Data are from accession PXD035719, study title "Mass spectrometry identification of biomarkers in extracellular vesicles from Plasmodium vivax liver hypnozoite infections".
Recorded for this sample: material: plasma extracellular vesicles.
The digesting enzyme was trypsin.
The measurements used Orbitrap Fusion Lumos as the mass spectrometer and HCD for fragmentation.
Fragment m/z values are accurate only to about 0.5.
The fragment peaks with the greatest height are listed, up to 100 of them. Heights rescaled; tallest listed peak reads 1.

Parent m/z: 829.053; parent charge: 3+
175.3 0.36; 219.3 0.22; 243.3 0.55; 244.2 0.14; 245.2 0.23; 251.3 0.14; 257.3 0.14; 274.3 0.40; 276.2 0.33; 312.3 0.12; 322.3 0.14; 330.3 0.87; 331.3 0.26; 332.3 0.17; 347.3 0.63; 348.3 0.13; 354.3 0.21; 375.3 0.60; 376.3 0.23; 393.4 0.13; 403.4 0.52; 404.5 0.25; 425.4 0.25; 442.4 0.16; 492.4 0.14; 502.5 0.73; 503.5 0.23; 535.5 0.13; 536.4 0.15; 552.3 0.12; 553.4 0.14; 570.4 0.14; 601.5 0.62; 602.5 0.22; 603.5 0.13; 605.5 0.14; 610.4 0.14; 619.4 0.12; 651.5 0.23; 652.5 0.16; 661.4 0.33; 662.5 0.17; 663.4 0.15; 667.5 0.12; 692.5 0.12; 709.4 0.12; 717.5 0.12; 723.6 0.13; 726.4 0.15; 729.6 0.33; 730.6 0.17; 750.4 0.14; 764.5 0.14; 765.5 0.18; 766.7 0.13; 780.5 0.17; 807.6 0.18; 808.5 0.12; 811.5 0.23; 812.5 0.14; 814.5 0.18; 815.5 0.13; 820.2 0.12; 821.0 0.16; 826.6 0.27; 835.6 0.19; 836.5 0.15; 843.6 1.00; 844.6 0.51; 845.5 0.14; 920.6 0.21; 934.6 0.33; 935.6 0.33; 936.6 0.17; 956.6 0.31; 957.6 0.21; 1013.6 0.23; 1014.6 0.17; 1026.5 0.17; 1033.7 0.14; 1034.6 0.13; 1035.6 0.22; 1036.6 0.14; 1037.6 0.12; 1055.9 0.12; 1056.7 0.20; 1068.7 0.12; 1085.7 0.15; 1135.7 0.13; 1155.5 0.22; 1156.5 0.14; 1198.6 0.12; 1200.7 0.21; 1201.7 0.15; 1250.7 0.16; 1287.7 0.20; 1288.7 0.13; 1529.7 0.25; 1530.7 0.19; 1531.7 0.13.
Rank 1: AM[+15.9949]GVPM[+15.9949]MGLDYSDEINQVVEVR
Certainty: 55%
Other contenders: AM[+15.9949]GVPMM[+15.9949]GLDYSDEINQVVEVR [45%]
The fragments leave the site open.
Matched peaks under the best match:
| m/z | ion |
|---|---|
| 843.6 | y7 |
| 502.5 | y4 |
| 347.3 | a4 |
| 601.5 | y5 |
| 375.3 | b4 |
| 403.4 | y3 |
| 844.6 | y7 M+1 |
| 274.3 | y2 |
| 175.3 | y1 |
| 729.6 | y6 |
| 276.2 | b3 |
| 956.6 | y8 |
| 826.6 | y7-NH3 |
| 1529.7 | b14 |
| 503.5 | y4 M+1 |
| 1035.6 | b10 |
| 219.3 | b2 |
| 602.5 | y5 M+1 |
| 920.6 | b9 |
| 957.6 | y8 M+1 |
| 1200.7 | y10 |
| 1287.7 | y11 |
| 1530.7 | b14 M+1 |
| 807.6 | b8 |
| 765.5 | b14 2+ |
| 730.6 | y6 M+1 |
| 1085.7 | y9 |
| 1201.7 | y10 M+1 |
| 750.4 | b7 |
| 257.3 | y2-NH3 |
| 1036.6 | b10 M+1 |
| 1288.7 | y11 M+1 |
| 619.4 | b6 |
| 1198.6 | b11 |
| 808.5 | b8 M+1 |